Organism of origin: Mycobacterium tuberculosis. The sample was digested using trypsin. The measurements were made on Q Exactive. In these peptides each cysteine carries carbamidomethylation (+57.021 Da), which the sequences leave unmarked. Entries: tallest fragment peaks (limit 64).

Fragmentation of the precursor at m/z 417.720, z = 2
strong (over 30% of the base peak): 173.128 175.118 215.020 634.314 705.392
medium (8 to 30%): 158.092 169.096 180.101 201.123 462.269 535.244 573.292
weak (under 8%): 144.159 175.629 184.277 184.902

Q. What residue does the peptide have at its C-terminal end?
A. That is arginine (R).

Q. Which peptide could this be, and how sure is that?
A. SLGDTVSR (98%)

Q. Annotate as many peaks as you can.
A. y1-NH3 (158.092) | a2 (173.128) | y1 (175.118) | b2 (201.123) | y4 (462.269) | b6 (573.292) | y6 (634.314)

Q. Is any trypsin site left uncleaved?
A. Missed cleavages: none.

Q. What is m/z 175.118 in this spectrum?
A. m/z 175.118 represents y1, namely the last residue (R), charge 1+.

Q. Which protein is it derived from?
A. Beta-lactamase (blaC, P9WKD3), residues 170 to 177.

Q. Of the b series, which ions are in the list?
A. b2 and b6.